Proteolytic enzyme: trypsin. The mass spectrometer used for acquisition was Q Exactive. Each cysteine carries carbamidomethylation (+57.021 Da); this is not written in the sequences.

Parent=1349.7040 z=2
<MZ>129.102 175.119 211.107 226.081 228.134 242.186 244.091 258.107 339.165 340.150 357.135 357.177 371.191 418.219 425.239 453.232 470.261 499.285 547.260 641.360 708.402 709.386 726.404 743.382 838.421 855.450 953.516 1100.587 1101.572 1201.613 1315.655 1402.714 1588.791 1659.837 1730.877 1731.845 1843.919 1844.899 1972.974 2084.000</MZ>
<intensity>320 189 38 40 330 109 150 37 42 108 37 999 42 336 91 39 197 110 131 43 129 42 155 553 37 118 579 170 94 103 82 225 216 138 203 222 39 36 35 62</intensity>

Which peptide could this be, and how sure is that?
{"INELKQEIAAWSNTFPLPVEGWR": "firm"}

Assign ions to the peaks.
357.177: b3 | 953.516: y8 | 743.382: y6 | 418.219: y3 | 228.134: b2 | 1402.714: y12 | 1588.791: y13 | 1730.877: y15 | 470.261: b4 | 175.119: y1 | 1100.587: y9 | 726.404: b6 | 244.091: internal-NE | 1659.837: y14 | 547.260: y4 | 708.402: b6-H2O | 855.450: b7 | 499.285: internal-ELKQ | 242.186: internal-LK | 340.150: b3-NH3 | 1201.613: y10 | 1315.655: y11 | 2084.000: y18-NH3 | 709.386: b6-NH3 | 339.165: b3-H2O | 371.191: internal-QEI | 226.081: internal-NE-H2O | 453.232: b4-NH3 | 1843.919: y16 | 211.107: b2-NH3 | 838.421: b7-NH3 | 258.107: internal-QE | 1972.974: y17

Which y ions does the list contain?
y1, y3, y4, y6, y8, y9, y10, y11, y12, y13, y14, y15, y16 and y17.

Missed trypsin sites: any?
Missed after K5; count 1.

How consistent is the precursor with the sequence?
The deviation from the calculated m/z of 1349.7030 is +0.7 ppm.